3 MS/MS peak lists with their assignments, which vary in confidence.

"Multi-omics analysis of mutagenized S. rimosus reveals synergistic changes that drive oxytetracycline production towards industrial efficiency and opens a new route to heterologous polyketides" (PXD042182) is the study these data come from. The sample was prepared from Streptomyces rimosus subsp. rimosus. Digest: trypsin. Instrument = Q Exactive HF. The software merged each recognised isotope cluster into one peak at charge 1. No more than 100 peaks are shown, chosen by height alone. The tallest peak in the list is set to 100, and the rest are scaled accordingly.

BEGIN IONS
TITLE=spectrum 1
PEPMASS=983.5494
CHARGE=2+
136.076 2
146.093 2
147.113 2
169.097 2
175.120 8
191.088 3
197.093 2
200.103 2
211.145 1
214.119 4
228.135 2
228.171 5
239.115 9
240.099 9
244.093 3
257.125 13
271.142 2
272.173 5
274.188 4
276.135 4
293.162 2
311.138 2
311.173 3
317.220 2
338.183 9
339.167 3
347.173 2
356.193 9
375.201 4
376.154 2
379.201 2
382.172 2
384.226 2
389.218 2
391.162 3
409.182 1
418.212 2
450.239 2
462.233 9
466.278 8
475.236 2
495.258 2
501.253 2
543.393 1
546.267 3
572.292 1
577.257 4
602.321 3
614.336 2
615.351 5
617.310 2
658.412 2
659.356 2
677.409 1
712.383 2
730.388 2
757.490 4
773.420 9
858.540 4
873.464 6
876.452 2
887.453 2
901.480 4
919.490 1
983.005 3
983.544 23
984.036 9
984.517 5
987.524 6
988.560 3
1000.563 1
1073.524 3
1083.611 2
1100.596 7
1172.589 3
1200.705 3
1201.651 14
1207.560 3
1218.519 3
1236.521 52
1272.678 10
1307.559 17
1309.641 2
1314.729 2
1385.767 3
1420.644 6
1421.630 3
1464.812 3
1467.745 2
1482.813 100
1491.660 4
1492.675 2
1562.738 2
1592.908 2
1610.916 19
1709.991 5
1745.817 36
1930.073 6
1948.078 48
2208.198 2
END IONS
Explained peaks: y1 (175.120); internal PL (211.145); internal QV (228.135); internal VK (228.171); b2-H2O (239.115); b2-NH3 (240.099); b2 (257.125); y2 (272.173); b3-H2O (338.183); b3-NH3 (339.167); b3 (356.193); b4-H2O (466.278); b6-NH3 (677.409); y8 (873.464); y10 (1100.596); y11 (1201.651); y12 (1272.678); y13 (1385.767); y14-H2O (1464.812); y14 (1482.813); y15-H2O (1592.908); y15 (1610.916); y16 (1709.991)
Candidate: QQVKPLATLNGTLC(+57.02)AVPR (99%)
Calculated monoisotopic mass: 1965.0830 Da
Precursor error: +0.7 ppm
Bonds covered: 10 of 17
Protein match: Serine--tRNA ligase (serS, A0ABY3Z2B6)
Organism: Streptomyces rimosus
Order not fixed by the main ion series: L9-N10, G11-V16

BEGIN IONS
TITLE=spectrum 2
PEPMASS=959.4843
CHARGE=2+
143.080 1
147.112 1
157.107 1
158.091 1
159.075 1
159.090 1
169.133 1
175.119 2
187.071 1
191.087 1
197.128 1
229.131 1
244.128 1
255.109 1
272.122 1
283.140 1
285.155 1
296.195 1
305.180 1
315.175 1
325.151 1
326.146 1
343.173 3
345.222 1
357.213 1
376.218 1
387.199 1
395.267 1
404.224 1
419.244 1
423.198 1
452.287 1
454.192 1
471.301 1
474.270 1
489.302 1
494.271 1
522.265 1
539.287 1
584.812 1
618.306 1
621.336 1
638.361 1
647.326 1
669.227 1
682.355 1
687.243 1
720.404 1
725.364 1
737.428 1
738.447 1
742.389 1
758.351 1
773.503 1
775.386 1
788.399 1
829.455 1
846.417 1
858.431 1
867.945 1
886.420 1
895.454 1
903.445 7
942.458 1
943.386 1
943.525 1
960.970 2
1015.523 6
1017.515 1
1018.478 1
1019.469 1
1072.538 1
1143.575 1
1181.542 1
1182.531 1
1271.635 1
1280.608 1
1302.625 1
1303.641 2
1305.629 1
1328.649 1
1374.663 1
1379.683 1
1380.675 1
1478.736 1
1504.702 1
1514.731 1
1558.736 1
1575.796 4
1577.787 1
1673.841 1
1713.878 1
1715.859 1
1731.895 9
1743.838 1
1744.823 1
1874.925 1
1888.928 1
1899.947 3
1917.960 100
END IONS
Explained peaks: y1-H2O (157.107); y1-NH3 (158.091); a2 (159.075); imm(W) (159.090); y1 (175.119); b2 (187.071); y2-NH3 (229.131); internal PVV (296.195); a3 (315.175); b3-NH3 (326.146); b3 (343.173); y4-NH3 (387.199); internal PVVV (395.267); y4 (404.224); b4-NH3 (423.198); b5-NH3 (522.265); b6-NH3 (621.336); b6 (638.361); y6 (647.326); b7-NH3 (720.404); b7 (737.428); y7 (775.386); y15^2 (788.399); y8 (846.417); y9-NH3 (886.420); y9 (903.445); b9 (1015.523); y10 (1018.478); b10 (1072.538); b11 (1143.575); y11 (1181.542); b12 (1271.635); y12 (1280.608); y13 (1379.683); y13 isotope (1380.675); y14 (1478.736); b14 (1514.731); y15 (1575.796); y16-H2O (1713.878); a17 (1715.859); y16 (1731.895); b17 (1743.838); p (1917.960)
Candidate: ADRPVVVYDGAQGWSAAR (90%)
Calculated monoisotopic mass: 1916.9493 Da
Precursor error: +2.5 ppm
Bonds covered: 13 of 17
Protein match: 3-mercaptopyruvate sulfurtransferase (sseA, A0ABY3YWZ4)
Organism: Streptomyces rimosus
Order not fixed by the main ion series: A1-D2, G13-W14, S15-A17

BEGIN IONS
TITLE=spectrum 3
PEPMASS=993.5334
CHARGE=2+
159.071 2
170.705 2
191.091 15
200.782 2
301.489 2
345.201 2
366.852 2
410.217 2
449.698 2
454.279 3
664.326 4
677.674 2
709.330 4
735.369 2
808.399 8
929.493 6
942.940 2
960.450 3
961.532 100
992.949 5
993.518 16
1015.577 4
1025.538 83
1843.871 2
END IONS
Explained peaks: y8 (961.532); b10 (1025.538)
Candidate: TAPPGLTARC(+57.02)RMTVVIDK (40%)